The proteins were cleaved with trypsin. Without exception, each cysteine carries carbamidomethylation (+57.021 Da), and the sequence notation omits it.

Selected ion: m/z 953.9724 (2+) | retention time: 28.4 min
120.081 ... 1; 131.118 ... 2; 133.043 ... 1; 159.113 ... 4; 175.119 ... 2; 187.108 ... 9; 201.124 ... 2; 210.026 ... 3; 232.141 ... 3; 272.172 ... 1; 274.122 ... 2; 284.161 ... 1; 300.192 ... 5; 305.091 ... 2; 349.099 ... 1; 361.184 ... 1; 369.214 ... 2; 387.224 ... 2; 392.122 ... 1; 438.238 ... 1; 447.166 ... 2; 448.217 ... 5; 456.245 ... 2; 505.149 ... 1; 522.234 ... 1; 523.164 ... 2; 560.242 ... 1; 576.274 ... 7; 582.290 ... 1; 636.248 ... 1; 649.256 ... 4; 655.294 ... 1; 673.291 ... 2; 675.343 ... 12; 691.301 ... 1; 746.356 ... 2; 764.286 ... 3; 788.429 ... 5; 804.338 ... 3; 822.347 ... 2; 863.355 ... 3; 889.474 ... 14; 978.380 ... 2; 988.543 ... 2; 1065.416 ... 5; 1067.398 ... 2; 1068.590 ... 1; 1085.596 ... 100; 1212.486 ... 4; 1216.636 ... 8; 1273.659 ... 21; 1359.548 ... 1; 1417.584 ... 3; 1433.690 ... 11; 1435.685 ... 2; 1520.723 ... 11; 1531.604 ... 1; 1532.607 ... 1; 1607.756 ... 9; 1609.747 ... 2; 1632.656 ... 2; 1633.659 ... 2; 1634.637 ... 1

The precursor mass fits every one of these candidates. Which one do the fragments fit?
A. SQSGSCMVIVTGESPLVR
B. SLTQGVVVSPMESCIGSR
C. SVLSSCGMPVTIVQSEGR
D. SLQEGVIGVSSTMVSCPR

C, that is, SVLSSCGMPVTIVQSEGR. Ion matches (b and y): 1 for A, 2 for B, 19 for C and 3 for D.

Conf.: 0.99
Peak assignments: 133.043: immonium C(cam) | 159.113: a2 | 175.119: y1 | 187.108: b2 | 201.124: LS internal | 232.141: y2 | 300.192: b3 | 305.091: SCG internal | 349.099: CGM internal | 361.184: y3 | 369.214: b4-H2O | 387.224: b4 | 392.122: SSCG internal | 448.217: y4 | 456.245: b5-H2O | 576.274: y5 | 675.343: y6 | 788.429: y7 | 804.338: b8-H2O | 822.347: b8 | 889.474: y8 | 988.543: y9 | 1085.596: y10 | 1216.636: y11 | 1273.659: y12 | 1433.690: y13 | 1520.723: y14 | 1607.756: y15